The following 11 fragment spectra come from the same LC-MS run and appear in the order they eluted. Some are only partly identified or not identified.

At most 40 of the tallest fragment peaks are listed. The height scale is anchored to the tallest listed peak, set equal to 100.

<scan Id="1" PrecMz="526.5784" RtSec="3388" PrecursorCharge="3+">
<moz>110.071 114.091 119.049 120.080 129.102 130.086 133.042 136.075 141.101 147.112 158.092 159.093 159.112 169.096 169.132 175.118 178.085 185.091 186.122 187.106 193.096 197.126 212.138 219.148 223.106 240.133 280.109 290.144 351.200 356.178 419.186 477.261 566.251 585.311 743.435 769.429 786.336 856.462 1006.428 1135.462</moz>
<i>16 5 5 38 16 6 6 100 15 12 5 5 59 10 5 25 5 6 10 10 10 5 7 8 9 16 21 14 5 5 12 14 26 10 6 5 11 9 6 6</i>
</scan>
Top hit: SVAK[Carbamidomethyl]EGYGYFEDR
Estimated confidence: 70%
Fragment ions:
175.118 y1
290.144 y2
419.186 y3
566.251 y4
786.336 y6
1006.428 y8
1135.462 y9
187.106 b2
158.092 y1-NH3
169.096 b2-H2O
240.133 b3-H2O
159.112 a2
120.080 imm. F
136.075 imm. Y

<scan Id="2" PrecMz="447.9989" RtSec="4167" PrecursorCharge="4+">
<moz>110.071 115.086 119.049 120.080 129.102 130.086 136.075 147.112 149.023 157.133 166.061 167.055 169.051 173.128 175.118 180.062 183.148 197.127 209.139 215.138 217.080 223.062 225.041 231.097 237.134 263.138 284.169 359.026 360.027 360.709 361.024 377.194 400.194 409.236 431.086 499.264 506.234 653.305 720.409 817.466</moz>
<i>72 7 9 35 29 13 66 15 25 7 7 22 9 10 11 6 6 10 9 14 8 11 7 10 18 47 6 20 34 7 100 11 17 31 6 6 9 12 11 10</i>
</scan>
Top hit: AASDVAITELPPTHPIR with an M+1 precursor
Estimated confidence: 35%
Fragment ions:
175.118 y1
720.409 y6
360.709 y6++
817.466 y7
409.236 y7++
115.086 a2
110.071 imm. H

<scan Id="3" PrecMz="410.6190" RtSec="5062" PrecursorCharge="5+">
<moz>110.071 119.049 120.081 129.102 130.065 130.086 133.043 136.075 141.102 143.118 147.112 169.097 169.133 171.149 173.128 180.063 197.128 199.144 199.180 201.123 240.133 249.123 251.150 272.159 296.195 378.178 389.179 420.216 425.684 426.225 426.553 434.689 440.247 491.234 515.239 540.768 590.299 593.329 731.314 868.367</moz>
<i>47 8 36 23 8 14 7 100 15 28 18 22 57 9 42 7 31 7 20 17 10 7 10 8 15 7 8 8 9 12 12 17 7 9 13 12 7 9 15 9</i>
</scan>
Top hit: none found

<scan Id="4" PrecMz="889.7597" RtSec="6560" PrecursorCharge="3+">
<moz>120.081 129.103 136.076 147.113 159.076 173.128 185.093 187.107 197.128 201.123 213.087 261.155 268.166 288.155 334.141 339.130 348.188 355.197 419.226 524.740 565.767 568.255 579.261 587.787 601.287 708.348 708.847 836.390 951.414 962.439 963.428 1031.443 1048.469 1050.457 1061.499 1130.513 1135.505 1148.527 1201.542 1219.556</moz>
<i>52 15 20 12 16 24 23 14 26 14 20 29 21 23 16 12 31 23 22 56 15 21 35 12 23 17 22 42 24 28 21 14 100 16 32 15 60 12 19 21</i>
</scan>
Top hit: no peptide assigned

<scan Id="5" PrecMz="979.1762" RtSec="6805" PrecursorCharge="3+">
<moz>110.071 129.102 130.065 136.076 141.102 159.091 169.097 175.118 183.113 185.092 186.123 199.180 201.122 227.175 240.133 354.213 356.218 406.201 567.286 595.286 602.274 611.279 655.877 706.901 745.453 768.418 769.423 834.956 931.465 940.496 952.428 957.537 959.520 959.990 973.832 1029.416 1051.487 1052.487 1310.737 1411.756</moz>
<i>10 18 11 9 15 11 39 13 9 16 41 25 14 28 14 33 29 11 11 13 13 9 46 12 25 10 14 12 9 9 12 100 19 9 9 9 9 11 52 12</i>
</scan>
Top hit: GTLEGHNGWVTSLATTPAK[Carbamidomethyl]PDLLLSGSR
Estimated confidence: 40%
Fragment ions:
175.118 y1
406.201 y4
745.453 y7
957.537 y9
1310.737 y12
655.877 y12++
595.286 b6
952.428 b9
1051.487 b10
940.496 y9-NH3
611.279 b12-H2O++
567.286 a6
141.102 internal PA-CO
169.097 internal PA
183.113 internal VT-H2O
199.180 internal LL-CO
201.122 internal VT
227.175 internal LL
354.213 internal PAK[Carbamidomethyl]
110.071 imm. H
159.091 imm. W
1052.487 b10 iso1

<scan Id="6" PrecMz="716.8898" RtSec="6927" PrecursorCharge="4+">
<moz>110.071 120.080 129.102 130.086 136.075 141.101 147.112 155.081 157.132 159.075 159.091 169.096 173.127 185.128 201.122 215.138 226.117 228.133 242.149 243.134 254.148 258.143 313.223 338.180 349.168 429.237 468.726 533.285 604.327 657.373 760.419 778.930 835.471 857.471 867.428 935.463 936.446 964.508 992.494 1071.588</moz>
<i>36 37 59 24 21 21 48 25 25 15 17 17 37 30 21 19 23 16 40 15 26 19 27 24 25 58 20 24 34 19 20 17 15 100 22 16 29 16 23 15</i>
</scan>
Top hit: LSHVSTGGGASLELLEGK[Carbamidomethyl]TLPGVAALSDK
Estimated confidence: 35%
Fragment ions:
147.112 y1
349.168 y3
533.285 y5
604.327 y6
760.419 y8
857.471 y9
429.237 y9++
1071.588 y11
657.373 y13++
201.122 b2
338.180 b3
867.428 b10
129.102 y1-H2O
130.086 y1-NH3
258.143 y5-H2O++
936.446 b11-H2O
468.726 b11-H2O++
173.127 a2
155.081 internal PG
157.132 internal AL-CO
159.075 internal TG
185.128 internal AL
215.138 internal TL
228.133 internal GVA
242.149 internal VAA
243.134 internal LE
254.148 internal PGV
110.071 imm. H

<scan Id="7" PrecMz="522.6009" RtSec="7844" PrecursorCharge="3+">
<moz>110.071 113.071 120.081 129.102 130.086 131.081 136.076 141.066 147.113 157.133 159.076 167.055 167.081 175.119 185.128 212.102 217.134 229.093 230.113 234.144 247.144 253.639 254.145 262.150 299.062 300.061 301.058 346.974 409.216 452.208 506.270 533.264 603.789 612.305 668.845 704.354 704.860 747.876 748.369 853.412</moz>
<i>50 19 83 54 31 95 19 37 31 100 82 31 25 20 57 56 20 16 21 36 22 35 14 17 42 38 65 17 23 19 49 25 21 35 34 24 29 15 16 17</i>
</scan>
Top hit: ASALADALNAINNASK + a sodium ion in place of a proton (+21.982 Da) (site open)
Estimated confidence: 40%
Fragment ions:
147.113 y1
234.144 y2
533.264 y5
612.305 y12++
668.845 y13++
704.354 y14++
747.876 y15++
159.076 b2
230.113 b3
129.102 y1-H2O
130.086 y1-NH3
603.789 y12-NH3++
141.066 b2-H2O
212.102 b3-H2O
131.081 a2
704.860 y14++ iso1

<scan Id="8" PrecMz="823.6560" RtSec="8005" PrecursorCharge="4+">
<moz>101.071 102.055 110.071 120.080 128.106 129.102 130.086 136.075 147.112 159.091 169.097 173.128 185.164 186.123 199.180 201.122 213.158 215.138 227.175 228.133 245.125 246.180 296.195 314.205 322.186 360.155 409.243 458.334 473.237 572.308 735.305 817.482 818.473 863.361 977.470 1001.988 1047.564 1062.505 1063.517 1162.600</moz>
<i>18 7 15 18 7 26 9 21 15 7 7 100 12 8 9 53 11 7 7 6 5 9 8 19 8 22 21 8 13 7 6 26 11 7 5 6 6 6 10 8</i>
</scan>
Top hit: TVLIYGHYDVQ[Deamidated]PAGIEDGWDTEPFELVVK
Estimated confidence: 45%
Also possible: TVLIYGHYDVQPAGIEDGWDTEPFELVVK with an M+1 precursor - 45%
The 1 Da shift has two readings: isotope or deamidation.
Fragment ions, taking the likeliest candidate:
147.112 y1
246.180 y2
173.128 y3++
458.334 y4
201.122 b2
314.205 b3
129.102 y1-H2O
130.086 y1-NH3
296.195 b3-H2O
169.097 internal PA
185.164 internal VL-CO
199.180 internal LI-CO
213.158 internal VL
227.175 internal LI
245.125 internal PF
102.055 imm. E
110.071 imm. H
120.080 imm. F
136.075 imm. Y
159.091 imm. W

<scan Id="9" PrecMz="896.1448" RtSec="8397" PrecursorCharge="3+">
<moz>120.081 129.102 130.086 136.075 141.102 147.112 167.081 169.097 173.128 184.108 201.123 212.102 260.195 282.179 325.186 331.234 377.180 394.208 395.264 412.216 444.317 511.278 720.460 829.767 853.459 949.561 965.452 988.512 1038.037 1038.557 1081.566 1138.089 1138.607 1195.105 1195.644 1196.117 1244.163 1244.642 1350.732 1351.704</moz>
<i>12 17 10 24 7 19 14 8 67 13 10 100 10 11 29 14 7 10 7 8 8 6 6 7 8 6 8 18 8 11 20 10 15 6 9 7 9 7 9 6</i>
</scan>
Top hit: not identified

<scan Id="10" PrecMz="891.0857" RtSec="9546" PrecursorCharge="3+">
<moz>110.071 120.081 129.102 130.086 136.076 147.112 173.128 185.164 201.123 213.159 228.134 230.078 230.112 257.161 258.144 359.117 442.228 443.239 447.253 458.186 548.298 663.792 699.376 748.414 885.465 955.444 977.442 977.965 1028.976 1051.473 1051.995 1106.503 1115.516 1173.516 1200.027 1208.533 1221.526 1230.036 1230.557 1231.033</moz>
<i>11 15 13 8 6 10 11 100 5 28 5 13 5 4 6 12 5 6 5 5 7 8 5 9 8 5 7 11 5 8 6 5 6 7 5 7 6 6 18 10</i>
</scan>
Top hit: VINDEFGIEEGLMTTVHSITATQK with a calcium ion in place of two protons (+37.947 Da); the site is not settled
Estimated confidence: 40%
Fragment ions:
147.112 y1
447.253 y4
548.298 y5
748.414 y7
885.465 y8
443.239 y8++
977.442 y18++
1115.516 y20++
1230.036 y22++
213.159 b2
442.228 b4
129.102 y1-H2O
130.086 y1-NH3
257.161 y2-H2O
258.144 y2-NH3
1106.503 y20-H2O++
1221.526 y22-NH3++
185.164 a2
173.128 internal TV-CO
201.123 internal TV
228.134 internal IN
230.078 internal ND
230.112 internal TQ
359.117 internal NDE
110.071 imm. H
120.081 imm. F

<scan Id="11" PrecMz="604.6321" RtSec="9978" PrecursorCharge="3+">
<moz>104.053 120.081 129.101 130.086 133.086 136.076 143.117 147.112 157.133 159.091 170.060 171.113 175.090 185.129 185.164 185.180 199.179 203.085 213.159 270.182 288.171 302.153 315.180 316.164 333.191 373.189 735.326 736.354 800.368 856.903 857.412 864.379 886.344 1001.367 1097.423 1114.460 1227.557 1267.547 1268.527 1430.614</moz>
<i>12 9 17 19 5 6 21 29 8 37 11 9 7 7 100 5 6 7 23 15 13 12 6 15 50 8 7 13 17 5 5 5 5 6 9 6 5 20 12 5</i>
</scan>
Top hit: VLGIMALLDEGETDWK plus a sodium ion in place of a proton (+21.982 Da), site not determined
Estimated confidence: 90%
Fragment ions:
147.112 y1
333.191 y2
735.326 y6
886.344 y7
1001.367 y8
1114.460 y9
1227.557 y10
800.368 y14++
856.903 y15++
213.159 b2
270.182 b3
129.101 y1-H2O
130.086 y1-NH3
315.180 y2-H2O
316.164 y2-NH3
1097.423 y9-NH3
185.164 a2
143.117 internal LG-CO
157.133 internal AL-CO
171.113 internal LG
175.090 internal MA-CO
185.129 internal AL
203.085 internal MA
302.153 internal GIM
373.189 internal GIMA
104.053 imm. M
159.091 imm. W

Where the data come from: Sample: Saccharomycopsis capsularis. Sample details: strain: CBS7262; material: cells; time: vegetative growth, 3 days; medium: YPD agar. Digest: trypsin. The instrument was Q Exactive, and the fragmentation method was HCD.